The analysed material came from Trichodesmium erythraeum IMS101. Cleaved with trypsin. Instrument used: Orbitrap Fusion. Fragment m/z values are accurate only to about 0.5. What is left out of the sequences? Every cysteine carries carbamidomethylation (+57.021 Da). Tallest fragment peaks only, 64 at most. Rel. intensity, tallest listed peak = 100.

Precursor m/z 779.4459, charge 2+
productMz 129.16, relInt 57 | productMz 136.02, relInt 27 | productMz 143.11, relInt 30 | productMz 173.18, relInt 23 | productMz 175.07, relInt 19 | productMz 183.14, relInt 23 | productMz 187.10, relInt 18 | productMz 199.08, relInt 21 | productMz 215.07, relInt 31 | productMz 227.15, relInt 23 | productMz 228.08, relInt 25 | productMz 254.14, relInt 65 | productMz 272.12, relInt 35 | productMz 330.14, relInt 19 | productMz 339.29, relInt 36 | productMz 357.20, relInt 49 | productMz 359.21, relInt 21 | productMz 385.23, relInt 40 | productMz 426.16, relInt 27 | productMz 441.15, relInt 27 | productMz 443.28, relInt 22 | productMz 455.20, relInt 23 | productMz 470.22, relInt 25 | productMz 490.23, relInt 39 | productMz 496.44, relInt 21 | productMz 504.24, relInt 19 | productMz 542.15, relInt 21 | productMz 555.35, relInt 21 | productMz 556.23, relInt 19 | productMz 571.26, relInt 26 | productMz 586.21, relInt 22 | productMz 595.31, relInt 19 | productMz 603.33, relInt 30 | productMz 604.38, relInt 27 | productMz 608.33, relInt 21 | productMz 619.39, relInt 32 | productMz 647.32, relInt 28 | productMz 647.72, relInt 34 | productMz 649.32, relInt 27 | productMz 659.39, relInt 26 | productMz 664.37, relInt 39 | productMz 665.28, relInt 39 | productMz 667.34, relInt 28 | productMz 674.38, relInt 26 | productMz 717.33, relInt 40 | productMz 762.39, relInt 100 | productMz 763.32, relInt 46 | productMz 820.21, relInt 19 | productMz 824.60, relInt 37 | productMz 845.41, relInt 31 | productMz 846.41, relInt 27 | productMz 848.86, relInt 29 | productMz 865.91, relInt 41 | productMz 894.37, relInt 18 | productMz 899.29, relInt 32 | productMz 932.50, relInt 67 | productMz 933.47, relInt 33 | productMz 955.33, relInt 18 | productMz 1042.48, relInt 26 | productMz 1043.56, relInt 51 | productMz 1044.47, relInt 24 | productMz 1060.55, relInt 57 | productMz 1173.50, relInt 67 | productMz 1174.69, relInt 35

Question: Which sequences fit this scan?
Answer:
- LTGIIQSGNALLETK (confidence 99%)

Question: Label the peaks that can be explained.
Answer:
y1-H2O 129.16
a2 187.10
b2 215.07
b3-H2O 254.14
b3 272.12
a4 357.20
y3-H2O 359.21
b4 385.23
a5 470.22
y4 490.23
y5-NH3 586.21
y5 603.33
b6-H2O 608.33
y6 674.38
y8 845.41
y9 932.50
y9 M+1 933.47
y10-H2O 1042.48
y10 1060.55
y11 1173.50
y11 M+1 1174.69

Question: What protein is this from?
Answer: Uncharacterized protein (Tery_4938, Q10V71), residues 32 to 46.